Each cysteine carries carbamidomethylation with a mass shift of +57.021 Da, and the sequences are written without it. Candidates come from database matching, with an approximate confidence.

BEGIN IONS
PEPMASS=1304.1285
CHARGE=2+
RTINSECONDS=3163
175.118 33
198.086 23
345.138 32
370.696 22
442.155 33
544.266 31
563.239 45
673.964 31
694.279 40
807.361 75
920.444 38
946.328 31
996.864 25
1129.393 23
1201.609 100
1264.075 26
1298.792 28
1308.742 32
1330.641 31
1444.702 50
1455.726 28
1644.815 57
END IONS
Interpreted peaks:
- y11, 1201.609
- y7, 807.361
- y15, 1644.815
- y13, 1444.702
- y5, 563.239
- y6, 694.279
- y8, 920.444
- y1, 175.118
- b4-NH3, 442.155
- b3, 345.138
Plausible peptides:
* TDQNIYDLSLNEPLAIIMGSEDR, probability 90%
Modifications: none
Calculated mass: 2606.2534 Da
Share of listed intensity explained: 60%
Bonds covered: 9 of 22
Protein: RNA methyltransferase, TrmH family, group 3 (Fjoh_0406, A5FMX4)
Location: 179-201
Measured neutral mass: 2606.242 Da
Order taken from the database: T1-Q3, N4-L8, S9-L10, N11-E12, P13-A15, G19-D22

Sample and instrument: Species of origin: Flavobacterium johnsoniae UW101. The sample: strain: UW101; material: soluble fraction; extract: SDS-PAGE gel bands, trypsin digest. Digestion protease: trypsin. The instrument was Orbitrap Fusion Lumos.